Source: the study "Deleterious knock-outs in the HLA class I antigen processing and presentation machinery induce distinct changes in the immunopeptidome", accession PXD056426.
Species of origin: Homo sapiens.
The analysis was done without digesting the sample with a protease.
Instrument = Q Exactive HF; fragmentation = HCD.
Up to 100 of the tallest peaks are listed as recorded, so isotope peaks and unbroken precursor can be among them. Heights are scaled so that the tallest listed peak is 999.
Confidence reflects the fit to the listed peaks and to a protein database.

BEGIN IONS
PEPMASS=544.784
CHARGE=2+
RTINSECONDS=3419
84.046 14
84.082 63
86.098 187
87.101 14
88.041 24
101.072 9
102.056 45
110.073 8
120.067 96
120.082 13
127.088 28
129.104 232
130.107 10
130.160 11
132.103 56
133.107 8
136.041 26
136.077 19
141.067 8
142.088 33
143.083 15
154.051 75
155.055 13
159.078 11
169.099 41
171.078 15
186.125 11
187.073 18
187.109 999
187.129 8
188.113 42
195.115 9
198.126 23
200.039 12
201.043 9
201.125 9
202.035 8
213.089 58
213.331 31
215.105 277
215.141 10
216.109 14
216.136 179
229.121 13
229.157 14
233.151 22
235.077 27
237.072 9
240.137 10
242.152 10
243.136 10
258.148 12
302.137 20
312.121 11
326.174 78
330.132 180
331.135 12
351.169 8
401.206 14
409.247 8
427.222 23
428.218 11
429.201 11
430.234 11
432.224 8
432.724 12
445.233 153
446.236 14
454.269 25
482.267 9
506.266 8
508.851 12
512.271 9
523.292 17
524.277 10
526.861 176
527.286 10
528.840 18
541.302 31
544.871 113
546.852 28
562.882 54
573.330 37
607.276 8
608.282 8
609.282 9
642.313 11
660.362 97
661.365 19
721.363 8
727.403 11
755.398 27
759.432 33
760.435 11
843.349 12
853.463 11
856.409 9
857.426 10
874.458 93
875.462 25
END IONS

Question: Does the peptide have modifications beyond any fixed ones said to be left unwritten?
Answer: The answer is no.

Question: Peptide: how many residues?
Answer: 10 residues long.

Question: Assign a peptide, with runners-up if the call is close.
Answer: DVDVSKPDLT
Confidence: confident
Not ruled out: -

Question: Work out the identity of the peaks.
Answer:
84.082 → imm(K-NH3)
86.098 → imm(L/I)
87.101 → imm(L/I) 13C
88.041 → a1
102.056 → y1-H2O
120.067 → y1
187.109 → a2
188.113 → a2 13C
198.126 → internal-SK-H2O
201.125 → internal-DL-CO
213.089 → internal-PD
215.105 → b2
215.141 → y2-H2O
216.109 → b2 13C
216.136 → internal-SK
229.121 → internal-DL
233.151 → y2
302.137 → a3
312.121 → b3-H2O
326.174 → internal-PDL
330.132 → b3
331.135 → b3 13C
401.206 → a4
427.222 → y4-H2O
428.218 → internal-SKPD
429.201 → b4
430.234 → internal-DVSK
445.233 → y4
446.236 → y4 13C
454.269 → internal-KPDL
573.330 → y5
660.362 → y6
661.365 → y6 13C
759.432 → y7
760.435 → y7 13C
856.409 → b8
857.426 → y8-NH3
874.458 → y8
875.462 → y8 13C

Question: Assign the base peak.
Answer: m/z 187.109 = a2; the first 2 residues (DV), charge 1+, minus CO.

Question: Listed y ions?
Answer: y1, y2, y4, y5, y6, y7 and y8.